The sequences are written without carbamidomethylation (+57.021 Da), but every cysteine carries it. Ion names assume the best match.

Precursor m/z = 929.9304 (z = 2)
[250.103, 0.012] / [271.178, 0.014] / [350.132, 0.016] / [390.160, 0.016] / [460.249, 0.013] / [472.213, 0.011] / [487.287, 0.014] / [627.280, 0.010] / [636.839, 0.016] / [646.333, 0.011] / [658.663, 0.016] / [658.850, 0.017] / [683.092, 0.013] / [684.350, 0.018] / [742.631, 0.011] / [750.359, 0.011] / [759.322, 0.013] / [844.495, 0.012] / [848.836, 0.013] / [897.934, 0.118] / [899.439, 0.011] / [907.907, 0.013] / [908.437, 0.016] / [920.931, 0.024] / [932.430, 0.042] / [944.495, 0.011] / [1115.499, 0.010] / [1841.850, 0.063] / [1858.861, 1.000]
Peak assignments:
mz,ion
460.249,y4
627.280,b5
897.934,p-CH4SO^2
920.931,p-H2O^2
1858.861,p
Possible peptides:
1. HQTM(+15.99)IQETDLADIDGR [about even, 60%]
Measured neutral mass: 1857.846 Da

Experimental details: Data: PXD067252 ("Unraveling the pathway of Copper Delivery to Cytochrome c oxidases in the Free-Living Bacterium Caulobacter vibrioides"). Source organism: Caulobacter vibrioides NA1000. Sample details: strain: NA1000; material: whole cells. Digestion: trypsin. The experiment used timsTOF Pro as its mass spectrometer.